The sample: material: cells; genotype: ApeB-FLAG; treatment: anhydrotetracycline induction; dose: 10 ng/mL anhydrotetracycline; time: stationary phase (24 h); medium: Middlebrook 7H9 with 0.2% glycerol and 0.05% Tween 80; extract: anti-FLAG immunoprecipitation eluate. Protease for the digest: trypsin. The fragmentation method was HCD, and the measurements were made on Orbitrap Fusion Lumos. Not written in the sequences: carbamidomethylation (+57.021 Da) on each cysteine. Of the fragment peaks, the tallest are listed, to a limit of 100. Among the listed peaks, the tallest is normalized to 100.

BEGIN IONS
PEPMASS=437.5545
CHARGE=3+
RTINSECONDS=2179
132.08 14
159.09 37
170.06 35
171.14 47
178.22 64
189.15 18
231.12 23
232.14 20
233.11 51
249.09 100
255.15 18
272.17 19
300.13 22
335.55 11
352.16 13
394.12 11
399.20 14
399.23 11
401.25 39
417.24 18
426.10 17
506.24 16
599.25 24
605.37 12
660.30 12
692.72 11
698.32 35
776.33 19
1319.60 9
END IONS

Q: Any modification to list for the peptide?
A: No, nothing to report.

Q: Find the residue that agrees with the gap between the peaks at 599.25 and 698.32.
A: Observed difference: 99.07. Matching residue: valine (V). Residue mass: 99.07.

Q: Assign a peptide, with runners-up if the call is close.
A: WLDVVVHDDGR (confidence 0.99)

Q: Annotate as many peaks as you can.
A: 159.09 is immonium W, 232.14 is y2, 272.17 is a2, 300.13 is y5++, 352.16 is int. VHD, 399.20 is y7++, 506.24 is y9++, 599.25 is y5, 698.32 is y6

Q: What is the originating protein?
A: Sensor histidine kinase PdtaS (pdtaS, A0QTP6), residues 432 to 442.

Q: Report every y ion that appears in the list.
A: y2, y5, y6, y7 and y9.